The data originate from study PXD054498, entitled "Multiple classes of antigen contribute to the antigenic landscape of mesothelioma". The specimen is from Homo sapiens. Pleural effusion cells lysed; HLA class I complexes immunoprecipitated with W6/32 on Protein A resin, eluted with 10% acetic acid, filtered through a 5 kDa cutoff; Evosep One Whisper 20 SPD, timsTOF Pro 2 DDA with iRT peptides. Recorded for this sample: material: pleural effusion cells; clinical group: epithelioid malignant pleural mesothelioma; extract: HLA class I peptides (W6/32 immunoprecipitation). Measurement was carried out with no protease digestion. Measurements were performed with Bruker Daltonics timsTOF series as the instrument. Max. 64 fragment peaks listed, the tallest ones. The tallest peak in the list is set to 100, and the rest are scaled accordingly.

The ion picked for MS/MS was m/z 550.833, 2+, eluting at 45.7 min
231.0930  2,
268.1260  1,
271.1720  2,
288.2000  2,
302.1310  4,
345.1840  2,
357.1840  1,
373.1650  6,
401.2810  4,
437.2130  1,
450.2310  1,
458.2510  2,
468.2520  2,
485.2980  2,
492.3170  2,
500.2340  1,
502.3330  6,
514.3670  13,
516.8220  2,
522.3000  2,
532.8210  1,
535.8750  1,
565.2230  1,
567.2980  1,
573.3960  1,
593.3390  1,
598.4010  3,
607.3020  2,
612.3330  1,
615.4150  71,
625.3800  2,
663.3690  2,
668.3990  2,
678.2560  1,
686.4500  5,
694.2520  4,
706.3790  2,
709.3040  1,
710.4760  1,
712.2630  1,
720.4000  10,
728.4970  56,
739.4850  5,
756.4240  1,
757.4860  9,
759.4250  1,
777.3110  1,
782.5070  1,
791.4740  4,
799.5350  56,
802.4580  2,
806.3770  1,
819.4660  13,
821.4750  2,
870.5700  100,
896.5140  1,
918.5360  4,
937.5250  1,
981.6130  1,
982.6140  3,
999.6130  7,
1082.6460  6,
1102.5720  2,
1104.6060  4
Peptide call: TEAAITILRI (very strong)
Molecular formula: C49H89N13O15
Calculated mass: 1099.6601 Da
Cleavages seen: 8 of 9
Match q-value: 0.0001
Protein: T-complex protein 1 subunit alpha (TCP1, P17987)
Position in protein: 518-527
Order not shown by the fragments: R9-I10
Fragment ions:
870.5700 → y8+
615.4150 → y5+
728.4970 → y6+
799.5350 → y7+
514.3670 → y4+
999.6130 → y9+
373.1650 → b4+
401.2810 → y3+
302.1310 → b3+
288.2000 → y2+
271.1720 → y2-NH3+
231.0930 → b2+
981.6130 → y9-H2O+
782.5070 → y7-NH3+